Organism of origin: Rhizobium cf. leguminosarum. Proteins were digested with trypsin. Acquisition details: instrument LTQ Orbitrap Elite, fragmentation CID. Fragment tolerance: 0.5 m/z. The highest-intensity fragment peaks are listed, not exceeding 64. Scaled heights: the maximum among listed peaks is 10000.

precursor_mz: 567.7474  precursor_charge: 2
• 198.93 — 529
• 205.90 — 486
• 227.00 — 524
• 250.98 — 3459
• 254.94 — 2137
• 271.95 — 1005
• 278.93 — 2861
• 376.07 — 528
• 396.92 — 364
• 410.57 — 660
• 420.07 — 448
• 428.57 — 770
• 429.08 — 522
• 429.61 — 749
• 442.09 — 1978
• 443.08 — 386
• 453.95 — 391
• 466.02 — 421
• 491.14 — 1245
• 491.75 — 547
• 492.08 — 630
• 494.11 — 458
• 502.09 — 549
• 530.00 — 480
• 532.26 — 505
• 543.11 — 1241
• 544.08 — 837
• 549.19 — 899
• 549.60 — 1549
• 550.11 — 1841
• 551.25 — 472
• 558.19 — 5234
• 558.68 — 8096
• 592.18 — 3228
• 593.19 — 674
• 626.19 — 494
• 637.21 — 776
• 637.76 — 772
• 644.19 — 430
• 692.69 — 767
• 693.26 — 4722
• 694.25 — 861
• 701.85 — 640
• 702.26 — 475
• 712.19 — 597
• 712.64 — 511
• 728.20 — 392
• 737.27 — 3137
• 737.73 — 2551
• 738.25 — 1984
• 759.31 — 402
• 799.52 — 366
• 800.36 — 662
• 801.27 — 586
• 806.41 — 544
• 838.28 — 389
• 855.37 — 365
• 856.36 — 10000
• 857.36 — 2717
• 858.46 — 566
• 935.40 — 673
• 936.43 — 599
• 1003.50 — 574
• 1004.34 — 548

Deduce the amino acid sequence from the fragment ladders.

For the precursor at m/z 567.7474 in charge state 2+, the neutral mass is 1133.480 Da.

From a start of water plus a proton (19.018), the y ions read from the C-terminal end:
y? 376.07: +357.05 = a stretch of undetermined residues
y? 491.14: +115.07 = D
y? 592.18: +101.04 = T
y? 693.26: +101.08 = T
y? 856.36: +163.10 = Y
y? 1003.50: +147.14 = F
Step from the last y ion to MH+: 130.99 = M

Here is the b series, read from the N-terminus and starting from a proton (1.007):
b2 278.93: +277.92 = a gap that fits D + Y, or F + M, or M + M(+15.99) (order open)
b3 442.09: +163.16 = Y
b4 543.11: +101.02 = T
b5 644.19: +101.08 = T
b6 759.31: +115.12 = D
Remainder from the last b ion to MH+ minus water: 357.17 = a stretch of undetermined residues

Together the steps give MFYTTD[gap 357.05], with each open stretch written as its mass.

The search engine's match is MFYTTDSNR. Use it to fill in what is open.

SNR accounts for the 357.05 gap (calc. 357.176).
Total: 1133.481 Da calculated, 1133.480 Da from the precursor.

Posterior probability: 99%
Identified fragments: 856.36 y7; 558.68 parent-H2O++; 693.26 y6; 250.98 a2; 592.18 y5; 278.93 b2; 857.36 y7 isotope; 442.09 b3; 491.14 y4; 543.11 b4; 694.25 y6 isotope; 428.57 y7++; 593.19 y5 isotope; 1003.50 y8; 376.07 y3; 626.19 b5-H2O; 644.19 b5; 759.31 b6; 838.28 y7-H2O; 443.08 b3 isotope